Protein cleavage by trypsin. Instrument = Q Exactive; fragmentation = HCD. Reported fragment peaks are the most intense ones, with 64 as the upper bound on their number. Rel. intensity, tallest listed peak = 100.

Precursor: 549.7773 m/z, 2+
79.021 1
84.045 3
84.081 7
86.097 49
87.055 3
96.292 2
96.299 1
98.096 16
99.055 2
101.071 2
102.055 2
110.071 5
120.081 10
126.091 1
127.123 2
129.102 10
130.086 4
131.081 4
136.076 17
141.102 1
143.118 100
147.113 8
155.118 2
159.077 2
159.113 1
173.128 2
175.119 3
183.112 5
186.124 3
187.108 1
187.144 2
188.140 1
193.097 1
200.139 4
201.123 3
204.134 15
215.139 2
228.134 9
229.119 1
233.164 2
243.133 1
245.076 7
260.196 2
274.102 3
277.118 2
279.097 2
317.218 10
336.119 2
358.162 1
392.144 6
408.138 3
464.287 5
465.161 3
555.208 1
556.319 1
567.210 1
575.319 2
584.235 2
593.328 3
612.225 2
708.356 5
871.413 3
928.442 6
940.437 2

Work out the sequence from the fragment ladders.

With a charge of 2+, the precursor at m/z 549.7773 amounts to 1097.540 Da as a neutral molecule.

Beginning at water plus a proton (19.018), read the y ions from the C-terminus:
y1 147.113: +128.095 = K
y2 204.134: +57.021 = G
y3 317.218: +113.084 = L/I
y4 464.287: +147.069 = F
y5 593.328: +129.041 = E
y6 708.356: +115.028 = D
y7 871.413: +163.057 = Y
y8 928.442: +57.029 = G
Gap from the last y ion to MH+: 170.11 = L/I with the terminal +57.02

The matched peptide reads [Carbamidomethyl]-LGYDEFLGK and has a calculated mass of 1097.539 Da. Note that the steps do not separate L from I.

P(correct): 0.90
Fragment matches: 84.05 -> Imm-E-H2O | 84.08 -> Imm-K-NH3 | 86.10 -> Imm-L/I | 102.06 -> Imm-E | 120.08 -> Imm-F | 129.10 -> y1-H2O | 130.09 -> y1-NH3 | 136.08 -> Imm-Y | 143.12 -> a1 | 147.11 -> y1 | 186.12 -> y2-H2O | 187.11 -> y2-NH3 | 200.14 -> a2 | 204.13 -> y2 | 228.13 -> b2 | 245.08 -> internal DE | 277.12 -> internal EF | 279.10 -> internal YD | 317.22 -> y3 | 336.12 -> internal GYD | 392.14 -> internal DEF | 408.14 -> internal YDE | 464.29 -> y4 | 465.16 -> internal GYDE | 555.21 -> internal YDEF | 575.32 -> y5-H2O | 593.33 -> y5 | 708.36 -> y6 | 871.41 -> y7 | 928.44 -> y8